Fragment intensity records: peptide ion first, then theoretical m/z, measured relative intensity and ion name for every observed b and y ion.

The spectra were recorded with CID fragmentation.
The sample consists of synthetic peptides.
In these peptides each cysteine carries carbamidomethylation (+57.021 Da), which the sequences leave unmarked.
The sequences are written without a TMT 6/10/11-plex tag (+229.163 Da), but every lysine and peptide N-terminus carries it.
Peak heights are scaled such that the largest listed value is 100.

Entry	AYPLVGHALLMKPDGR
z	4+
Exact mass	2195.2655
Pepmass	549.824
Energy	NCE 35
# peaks
(932.518, 1) y6, (867.008, 3) y14++, (830.497, 46) b6, (818.482, 1) y13++, (801.478, 3) y5, (773.476, 25) b5, (761.940, 20) y12++, (712.406, 59) y11++,
(698.405, 4) b11++, (683.895, 28) y10++, (674.407, 43) b4, (655.718, 54) b14+++, (632.884, 24) b10++, (617.376, 5) b13+++, (615.366, 100) y9++, (585.025, 46) b12+++,
(579.847, 54) y8++, (578.341, 5) y14+++, (576.342, 34) b9++, (561.323, 4) b3, (523.305, 36) y7++, (519.800, 53) b8++, (508.296, 12) y12+++, (484.282, 59) b7++,
(475.273, 20) y11+++, (466.763, 21) y6++, (464.271, 33) b2, (456.266, 32) y10+++, (444.220, 9) y4, (410.579, 3) y9+++, (401.243, 7) y5++, (301.207, 3) b1,
(232.140, 54) y2, (175.119, 4) y1
//

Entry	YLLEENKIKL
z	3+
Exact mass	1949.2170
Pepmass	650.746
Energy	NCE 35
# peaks
(1461.872, 2) b8, (1331.830, 2) y7, (1202.787, 2) y6, (1073.745, 2) y5, (991.530, 7) b6, (959.702, 4) y4, (877.487, 35) b5, (779.503, 89) y9++,
(748.444, 38) b4, (731.440, 42) b8++, (722.961, 69) y8++, (674.897, 56) b7++, (666.419, 31) y7++, (619.402, 26) b3, (602.444, 60) y3, (601.897, 51) y6++,
(537.376, 100) y5++, (506.318, 33) b2, (489.360, 39) y2, (480.355, 16) y4++, (393.234, 34) b1
//

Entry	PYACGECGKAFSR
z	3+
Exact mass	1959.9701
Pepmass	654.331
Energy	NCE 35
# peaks
(1634.762, 2) y12, (1471.698, 3) y11, (1400.661, 3) y10, (1240.631, 2) y9, (1067.449, 3) b7, (1054.567, 7) y7, (907.418, 46) b6, (894.536, 89) y6,
(893.936, 100) b12++, (850.420, 29) b11++, (837.514, 8) y5, (817.884, 23) y12++, (778.376, 12) b5, (776.886, 26) b10++, (741.368, 51) b9++, (736.353, 39) y11++,
(721.354, 23) b4, (700.834, 16) y10++, (620.819, 14) y9++, (592.308, 13) y8++, (561.323, 27) b3, (527.787, 90) y7++, (490.286, 27) b2, (480.257, 12) y4,
(447.772, 14) y6++, (419.261, 4) y5++, (409.219, 7) y3, (327.223, 1) b1, (262.151, 5) y2
//

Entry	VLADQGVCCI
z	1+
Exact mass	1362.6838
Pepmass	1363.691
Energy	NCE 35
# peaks
(1232.596, 32) b9, (1072.566, 38) b8, (1035.460, 11) y9, (922.376, 2) y8, (912.535, 81) b7, (851.339, 3) y7, (813.467, 48) b6, (756.445, 32) b5,
(736.312, 4) y6, (628.387, 100) b4, (513.360, 14) b3, (452.163, 2) y3, (442.323, 13) b2
//

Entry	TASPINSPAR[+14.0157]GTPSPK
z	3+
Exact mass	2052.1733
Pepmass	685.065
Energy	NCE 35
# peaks
(1580.859, 1) b14, (1564.901, 2) y13, (1396.775, 2) b12, (1354.764, 2) y11, (1240.721, 3) y10, (1238.705, 1) b10, (1153.689, 3) y9, (1068.589, 12) b9,
(997.552, 2) b8, (900.499, 28) b7, (861.989, 48) y15++, (839.460, 7) b15++, (826.470, 55) y14++, (815.482, 39) y6, (813.467, 21) b6, (790.933, 18) b14++,
(782.954, 100) y13++, (758.461, 13) y5, (734.428, 7) y12++, (699.424, 22) b5, (698.891, 8) b12++, (677.886, 4) y11++, (657.413, 74) y4, (648.367, 7) b11++,
(620.864, 15) y10++, (619.856, 20) b10++, (586.340, 2) b4, (577.348, 8) y9++, (560.361, 8) y3, (528.822, 1) y8++, (493.303, 1) y7++, (489.287, 42) b3,
(473.328, 51) y2, (402.255, 18) b2, (379.734, 1) y5++, (376.276, 8) y1, (331.218, 17) b1, (329.210, 3) y4++
//

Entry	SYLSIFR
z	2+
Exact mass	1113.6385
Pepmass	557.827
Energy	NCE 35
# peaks
(940.534, 56) b6, (798.451, 32) y6, (793.466, 100) b5, (680.382, 96) b4, (635.388, 18) y5, (593.350, 35) b3, (522.303, 15) y4, (480.266, 24) b2,
(435.271, 6) y3, (322.187, 7) y2, (318.197, 2) y5++, (317.202, 15) b1, (261.655, 4) y4++, (175.119, 28) y1
//

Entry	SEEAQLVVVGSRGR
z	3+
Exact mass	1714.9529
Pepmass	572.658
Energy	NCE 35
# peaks
(1184.672, 1) b9, (1085.604, 7) b8, (986.536, 25) b7, (942.584, 2) y9, (887.467, 56) b6, (829.500, 14) y8, (774.383, 100) b5, (771.428, 33) b13++,
(742.917, 19) b12++, (730.432, 36) y7, (700.386, 11) y13++, (646.325, 21) b4, (635.865, 22) y12++, (631.363, 35) y6, (575.287, 10) b3, (535.825, 2) y10++,
(532.295, 30) y5, (475.274, 12) y4, (471.796, 17) y9++, (446.245, 17) b2, (415.254, 15) y8++, (388.242, 17) y3, (365.720, 16) y7++, (317.202, 5) b1,
(316.185, 7) y6++, (266.651, 2) y5++, (232.140, 4) y2, (175.119, 2) y1
//

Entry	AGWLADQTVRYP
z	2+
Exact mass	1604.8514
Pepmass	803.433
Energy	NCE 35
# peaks
(1305.659, 10) y11, (1248.637, 5) y10, (1171.631, 5) b9, (1072.562, 6) b8, (1062.558, 14) y9, (971.515, 6) b7, (949.474, 14) y8, (878.437, 7) y7,
(843.456, 100) b6, (763.410, 82) y6, (745.901, 33) b11++, (728.429, 16) b5, (664.370, 87) b10++, (657.392, 16) b4, (635.351, 4) y5, (544.308, 16) b3,
(534.303, 5) y4, (435.235, 3) y3, (358.229, 8) b2, (301.207, 7) b1
//

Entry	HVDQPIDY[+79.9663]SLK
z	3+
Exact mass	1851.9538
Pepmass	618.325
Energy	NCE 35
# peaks
(1144.585, 1) y7, (1047.532, 3) y6, (1034.547, 1) b7, (934.448, 43) y5, (919.520, 26) b6, (819.422, 23) y4, (739.350, 9) b10++, (709.383, 79) b4,
(694.339, 2) y9++, (682.808, 30) b9++, (639.292, 50) b8++, (636.826, 5) y8++, (581.324, 18) b3, (576.392, 35) y3, (572.796, 74) y7++, (524.270, 2) y6++,
(517.777, 54) b7++, (489.360, 40) y2, (467.728, 25) y5++, (466.298, 5) b2, (460.264, 28) b6++, (403.722, 35) b5++, (376.276, 100) y1, (367.229, 3) b1,
(355.195, 16) b4++, (291.166, 2) b3++
//

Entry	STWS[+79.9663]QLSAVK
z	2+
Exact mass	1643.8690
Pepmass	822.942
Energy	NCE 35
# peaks
(1328.681, 6) y9, (1269.608, 42) b9, (1227.634, 7) y8, (1170.539, 17) b8, (1099.502, 3) b7, (1041.554, 29) y7, (1012.470, 24) b6, (899.386, 4) b5,
(874.556, 77) y6, (771.328, 24) b4, (746.497, 57) y5, (664.844, 11) y9++, (633.413, 67) y4, (614.320, 3) y8++, (604.329, 28) b3, (546.381, 44) y3,
(521.281, 4) y7++, (475.344, 41) y2, (437.782, 2) y6++, (418.250, 14) b2, (376.276, 100) y1, (373.752, 6) y5++, (317.202, 9) b1
//

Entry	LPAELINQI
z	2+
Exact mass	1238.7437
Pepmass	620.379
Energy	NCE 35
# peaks
(980.598, 20) b7, (897.504, 11) y8, (866.555, 100) b6, (753.471, 41) b5, (729.414, 3) y6, (640.387, 12) b4, (600.372, 6) y5, (511.344, 8) b3,
(487.287, 8) y4, (374.203, 27) y3, (343.254, 14) b1, (260.160, 6) y2
//